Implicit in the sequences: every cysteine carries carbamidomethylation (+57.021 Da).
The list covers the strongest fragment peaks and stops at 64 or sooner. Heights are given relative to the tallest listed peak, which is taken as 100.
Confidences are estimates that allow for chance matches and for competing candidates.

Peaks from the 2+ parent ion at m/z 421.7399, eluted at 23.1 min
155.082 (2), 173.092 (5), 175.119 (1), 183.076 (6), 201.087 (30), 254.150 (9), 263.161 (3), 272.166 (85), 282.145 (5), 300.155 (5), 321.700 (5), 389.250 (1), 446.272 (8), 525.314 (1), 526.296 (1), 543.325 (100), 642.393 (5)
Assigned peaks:
175.119,y_1 +R
389.250,y_3 +TL
446.272,y_4 +G
543.325,y_5 +P
272.166,y_5++
642.393,y_6 +V
321.700,y_6++
201.087,b_2 +EA
300.155,b_3 +V
525.314,y_5-H2O
526.296,y_5-NH3
263.161,y_5-H2O++
183.076,b_2-H2O
282.145,b_3-H2O
173.092,a_2
155.082,internal-PG
254.150,internal-VPG
Best match: EAVPGTLR, almost certain
Theoretical neutral mass: 841.4658 Da
Precursor mass error: -0.6 ppm
Intensity explained: 100%
Bond coverage: 5 of 7
Neutral mass: 841.465 Da
Order not fixed by the main ion series: E1-A2, T6-L7

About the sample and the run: Recorded for this sample: run type: standard. The data were collected using HCD fragmentation. Origin: chemical peptide synthesis.